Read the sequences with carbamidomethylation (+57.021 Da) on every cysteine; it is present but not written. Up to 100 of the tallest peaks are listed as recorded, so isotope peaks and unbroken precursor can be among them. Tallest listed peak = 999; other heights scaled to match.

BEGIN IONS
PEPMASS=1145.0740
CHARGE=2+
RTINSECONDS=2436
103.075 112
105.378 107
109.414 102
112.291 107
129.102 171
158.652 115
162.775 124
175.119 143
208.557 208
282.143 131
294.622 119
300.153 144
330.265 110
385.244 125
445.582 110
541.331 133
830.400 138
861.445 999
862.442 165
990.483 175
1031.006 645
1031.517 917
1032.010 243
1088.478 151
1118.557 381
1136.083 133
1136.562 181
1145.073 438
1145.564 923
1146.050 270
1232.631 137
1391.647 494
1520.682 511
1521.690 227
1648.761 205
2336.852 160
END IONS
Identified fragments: 175.119 (y1); 282.143 (internal PTT-H2O); 300.153 (internal PTT); 541.331 (internal PTTLK); 861.445 (y8); 862.442 (y8 iso1); 990.483 (y9); 1031.006 (y18 2+); 1118.557 (y10); 1136.083 (p-H2O 2+); 1136.562 (p-NH3 2+); 1145.073 (p 2+); 1391.647 (y12); 1520.682 (y13); 1521.690 (y13 iso1); 1648.761 (y14)
Proposed sequence: EVPTTLKECIQEPSSVSQTR
Match probability: 90%
Mods: only the fixed ones
Formula: C95H161N27O36S
Error: +0.7 ppm
Intensity explained: 53%
Source protein: Utrophin (UTRN, P46939)
Location: 2177-2196
Protein's organism: Homo sapiens
Stretches of unproven order: E1-V2, P3-L6, C9-I10, P13-T19

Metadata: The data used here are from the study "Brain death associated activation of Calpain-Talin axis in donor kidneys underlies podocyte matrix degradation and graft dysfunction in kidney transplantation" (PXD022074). The origin of the sample is Homo sapiens. Sample details: run type: fraction series; material: kidney cortex biopsy, pooled; fraction: gel slice 03. The protease used was trypsin. The measurements were made on Q Exactive HF.